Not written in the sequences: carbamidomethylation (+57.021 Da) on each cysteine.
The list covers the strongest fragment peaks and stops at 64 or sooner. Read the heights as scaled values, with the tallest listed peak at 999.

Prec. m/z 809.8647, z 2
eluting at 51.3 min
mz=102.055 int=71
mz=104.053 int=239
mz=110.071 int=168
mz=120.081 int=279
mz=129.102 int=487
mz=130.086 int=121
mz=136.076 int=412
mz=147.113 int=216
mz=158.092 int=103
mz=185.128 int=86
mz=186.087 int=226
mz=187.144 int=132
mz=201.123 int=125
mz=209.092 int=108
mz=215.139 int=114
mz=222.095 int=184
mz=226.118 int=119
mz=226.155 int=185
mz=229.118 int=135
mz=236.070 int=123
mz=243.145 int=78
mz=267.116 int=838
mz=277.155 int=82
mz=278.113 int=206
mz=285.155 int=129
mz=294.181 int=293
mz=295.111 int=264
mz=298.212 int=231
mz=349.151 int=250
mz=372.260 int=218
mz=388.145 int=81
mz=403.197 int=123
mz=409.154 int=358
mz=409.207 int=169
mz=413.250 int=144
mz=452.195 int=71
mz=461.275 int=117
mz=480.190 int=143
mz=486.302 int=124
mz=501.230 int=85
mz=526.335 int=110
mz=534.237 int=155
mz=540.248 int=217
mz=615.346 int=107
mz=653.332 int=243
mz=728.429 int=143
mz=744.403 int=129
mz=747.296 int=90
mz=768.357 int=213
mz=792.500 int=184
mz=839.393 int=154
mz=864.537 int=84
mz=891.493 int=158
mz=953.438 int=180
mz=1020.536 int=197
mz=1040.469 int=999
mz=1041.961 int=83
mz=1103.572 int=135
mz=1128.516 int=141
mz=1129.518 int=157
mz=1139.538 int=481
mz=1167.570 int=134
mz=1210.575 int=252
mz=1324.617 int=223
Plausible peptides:
#1 MYNAVSNADLMDFK (very strong, 99%)
Matched intensity: 65%; Bond coverage: 12 of 13; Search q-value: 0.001; From protein: Natriuretic peptides A (NPPA, P01160); Protein positions: 28-41; Organism: Homo sapiens; Neutral mass: 1617.715 Da
Ions assigned: 1040.47 [y9] | 267.12 [a2] | 129.10 [y1-H2O] | 1139.54 [y10] | 136.08 [imm. Y] | 409.15 [b3] | 294.18 [y2] | 120.08 [imm. F] | 295.11 [b2] | 1210.58 [y11] | 349.15 [int. YNA] | 653.33 [y5] | 104.05 [imm. M] | 186.09 [int. NA] | 1324.62 [y12] | 540.25 [y4] | 147.11 [y1] | 768.36 [y6] | 278.11 [int. YN] | 953.44 [y8] | 409.21 [y3] | 839.39 [y7] | 480.19 [b4] | 229.12 [int. DL] | 285.16 [int. NAV] | 201.12 [int. DL-CO] | 130.09 [y1-NH3] | 158.09 [int. NA-CO] | 277.16 [y2-NH3] | 388.15 [int. SNAD] | 452.20 [a4]

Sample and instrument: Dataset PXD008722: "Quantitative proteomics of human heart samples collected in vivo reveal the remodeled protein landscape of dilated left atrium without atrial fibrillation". Organism: Homo sapiens. Sample conditions: material: right atrium biopsy; clinical group: mitral valve regurgitation; fraction: 4. Proteolysis was carried out with trypsin. Spectra were acquired by HCD fragmentation; the instrument was Q Exactive.